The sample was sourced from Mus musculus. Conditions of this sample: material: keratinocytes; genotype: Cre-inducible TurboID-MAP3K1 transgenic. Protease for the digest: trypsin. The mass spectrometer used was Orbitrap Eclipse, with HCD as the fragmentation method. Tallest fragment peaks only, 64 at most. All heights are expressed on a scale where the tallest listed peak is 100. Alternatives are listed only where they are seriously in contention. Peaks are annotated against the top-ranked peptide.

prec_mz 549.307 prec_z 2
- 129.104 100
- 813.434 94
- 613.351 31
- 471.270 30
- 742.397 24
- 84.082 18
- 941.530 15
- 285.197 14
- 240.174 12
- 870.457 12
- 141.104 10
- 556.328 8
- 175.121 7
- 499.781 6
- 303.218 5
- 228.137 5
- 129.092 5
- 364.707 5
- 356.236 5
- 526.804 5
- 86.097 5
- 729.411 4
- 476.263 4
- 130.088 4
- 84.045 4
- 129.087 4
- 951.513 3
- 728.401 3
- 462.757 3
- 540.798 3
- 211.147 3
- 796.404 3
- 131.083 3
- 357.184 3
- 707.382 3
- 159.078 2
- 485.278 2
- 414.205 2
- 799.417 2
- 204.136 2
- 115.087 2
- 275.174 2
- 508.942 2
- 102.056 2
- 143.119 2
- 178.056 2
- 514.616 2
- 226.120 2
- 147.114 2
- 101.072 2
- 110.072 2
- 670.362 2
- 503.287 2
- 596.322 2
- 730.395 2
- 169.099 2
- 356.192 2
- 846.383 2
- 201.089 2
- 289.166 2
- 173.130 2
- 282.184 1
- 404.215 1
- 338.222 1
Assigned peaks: a1 (129.10) | y8 (813.43) | y6 (613.35) | y9^2 (471.27) | y7 (742.40) | K-17 immonium (84.08) | y9 (941.53) | b2 (285.20) | y5 (556.33) | y1 (175.12) | int LN (228.14) | b3 (356.24) | L/I immonium (86.10) | E-18 immonium (84.05) | y9-17^2 (462.76) | prec-17^2 (540.80) | y8-17 (796.40) | b4 (485.28) | E immonium (102.06) | y6-17 (596.32) | int AE (201.09) | y2 (289.17) | b3-18 (338.22)
Top hit: [Carbamidomethyl]-VKAEGPGLNR, 80%
Neutral mass: 1096.599 Da